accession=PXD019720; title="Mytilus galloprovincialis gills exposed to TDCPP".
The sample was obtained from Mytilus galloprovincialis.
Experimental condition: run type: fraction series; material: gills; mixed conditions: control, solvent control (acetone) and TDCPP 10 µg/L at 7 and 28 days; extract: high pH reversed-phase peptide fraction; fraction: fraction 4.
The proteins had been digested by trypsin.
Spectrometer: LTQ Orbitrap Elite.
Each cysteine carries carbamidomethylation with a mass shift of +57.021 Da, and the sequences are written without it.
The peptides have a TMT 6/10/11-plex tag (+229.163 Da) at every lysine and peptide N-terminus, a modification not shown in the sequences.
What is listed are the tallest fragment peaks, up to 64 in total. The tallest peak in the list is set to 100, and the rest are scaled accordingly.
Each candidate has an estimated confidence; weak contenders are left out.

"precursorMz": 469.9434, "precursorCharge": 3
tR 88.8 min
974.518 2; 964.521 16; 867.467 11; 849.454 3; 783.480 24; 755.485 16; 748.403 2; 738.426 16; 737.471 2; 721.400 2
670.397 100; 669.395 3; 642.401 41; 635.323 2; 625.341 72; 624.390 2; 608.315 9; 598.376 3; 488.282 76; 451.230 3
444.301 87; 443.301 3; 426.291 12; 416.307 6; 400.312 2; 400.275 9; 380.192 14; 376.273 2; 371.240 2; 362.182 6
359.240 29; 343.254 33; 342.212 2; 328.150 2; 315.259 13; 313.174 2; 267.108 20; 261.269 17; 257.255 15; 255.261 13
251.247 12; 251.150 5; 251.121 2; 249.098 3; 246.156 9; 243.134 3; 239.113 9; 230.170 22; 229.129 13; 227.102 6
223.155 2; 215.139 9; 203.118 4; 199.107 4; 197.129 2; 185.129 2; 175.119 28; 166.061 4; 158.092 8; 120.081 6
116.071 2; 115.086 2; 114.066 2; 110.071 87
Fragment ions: 110.071 (H immonium), 158.092 (y1-NH3), 175.119 (y1), 185.129 (internal IA), 199.107 (internal TP), 215.139 (internal EI-CO), 223.155 (internal IH-CO), 227.102 (internal PE), 229.129 (y2-NH3), 230.170 (intact tag), 239.113 (internal HE-CO), 243.134 (internal EI), 246.156 (y2), 249.098 (internal HE-H2O), 251.150 (internal IH), 267.108 (internal HE), 313.174 (y5^2), 315.259 (a1), 328.150 (internal TPE), 342.212 (y3-NH3), 343.254 (b1), 359.240 (y3), 362.182 (internal EIH-H2O), 380.192 (internal EIH), 416.307 (a2), 426.291 (b2-H2O), 444.301 (b2), 451.230 (internal HEIA), 488.282 (y4), 608.315 (y5-NH3), 625.341 (y5), 642.401 (a4), 670.397 (b4), 721.400 (y6-NH3), 738.426 (y6), 755.485 (a5), 783.480 (b5), 849.454 (y7-H2O), 867.467 (y7), 964.521 (y8)
Match: LTPEIHEIAR
Probability correct: 99%
Formula: C60[13C]4H107N16[15N]O18
Monoisotopic mass: 1406.8085 Da
Intensity explained: 88%
Cleavages seen: 9 of 9
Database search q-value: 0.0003
Organism: Mytilus galloprovincialis
Precursor neutral mass: 1406.808 Da